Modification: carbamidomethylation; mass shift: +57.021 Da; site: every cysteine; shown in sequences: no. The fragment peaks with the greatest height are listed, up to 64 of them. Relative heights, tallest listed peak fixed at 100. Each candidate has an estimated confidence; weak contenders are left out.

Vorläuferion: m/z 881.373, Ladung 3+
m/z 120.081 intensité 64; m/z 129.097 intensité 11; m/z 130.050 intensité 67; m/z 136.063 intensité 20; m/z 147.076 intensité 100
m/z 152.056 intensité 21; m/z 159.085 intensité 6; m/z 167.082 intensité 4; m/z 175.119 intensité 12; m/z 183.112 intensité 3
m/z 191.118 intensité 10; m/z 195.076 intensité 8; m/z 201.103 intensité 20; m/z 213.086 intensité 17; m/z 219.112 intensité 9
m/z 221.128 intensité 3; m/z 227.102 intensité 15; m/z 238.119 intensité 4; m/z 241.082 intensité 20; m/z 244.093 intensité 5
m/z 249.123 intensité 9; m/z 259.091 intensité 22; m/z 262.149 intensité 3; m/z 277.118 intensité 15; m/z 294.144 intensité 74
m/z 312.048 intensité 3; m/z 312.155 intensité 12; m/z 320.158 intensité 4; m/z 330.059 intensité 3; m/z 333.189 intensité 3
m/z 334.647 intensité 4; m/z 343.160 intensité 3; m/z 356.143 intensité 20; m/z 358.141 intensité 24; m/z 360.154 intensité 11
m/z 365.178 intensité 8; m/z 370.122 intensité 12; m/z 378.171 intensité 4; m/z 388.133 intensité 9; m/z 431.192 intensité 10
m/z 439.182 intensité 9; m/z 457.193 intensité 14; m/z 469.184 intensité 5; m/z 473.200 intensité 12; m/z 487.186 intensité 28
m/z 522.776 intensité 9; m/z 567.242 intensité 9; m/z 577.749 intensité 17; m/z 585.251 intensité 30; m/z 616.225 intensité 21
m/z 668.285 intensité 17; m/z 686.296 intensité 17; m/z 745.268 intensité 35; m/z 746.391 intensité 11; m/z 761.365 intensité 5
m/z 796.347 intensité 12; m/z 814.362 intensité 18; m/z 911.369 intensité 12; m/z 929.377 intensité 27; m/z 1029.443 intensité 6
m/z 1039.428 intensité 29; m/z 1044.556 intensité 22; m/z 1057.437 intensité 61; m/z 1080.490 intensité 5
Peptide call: PEETQTQDQPMEEEEVETFAFQ
ID confidence: very strong, 99%
Modified residues: none | Share of listed intensity explained: 77% | Observed mass: 2641.097 Da | Order not shown by the fragments: P1-E2, P10-F19
Identified fragments: 120.08: imm(F), 130.05: y1-NH3, 147.08: y1, 191.12: internal-FA-CO, 219.11: internal-FA, 221.13: internal-TF-CO, 227.10: b2, 241.08: internal-EE-H2O, 244.09: internal-QD, 249.12: internal-TF, 259.09: internal-EE, 277.12: y2-NH3, 294.14: y2, 320.16: internal-TFA, 356.14: b3, 358.14: internal-PME, 365.18: y3, 370.12: internal-EEE-H2O, 388.13: internal-EEE, 439.18: b4-H2O, 457.19: b4, 473.20: internal-QTQD, 487.19: internal-PMEE, 567.24: b5-H2O, 585.25: b5, 616.23: internal-PMEEE, 668.29: b6-H2O, 686.30: b6, 745.27: internal-PMEEEE, 796.35: b7-H2O, 814.36: b7, 911.37: b8-H2O, 929.38: b8, 1029.44: a9, 1039.43: b9-H2O, 1057.44: b9

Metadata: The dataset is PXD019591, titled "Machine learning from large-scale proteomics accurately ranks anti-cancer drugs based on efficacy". organism=Homo sapiens. Recorded for this sample: material: cancer cell line. Enzyme used for proteolysis: trypsin. The instrument in this experiment was Q Exactive Plus.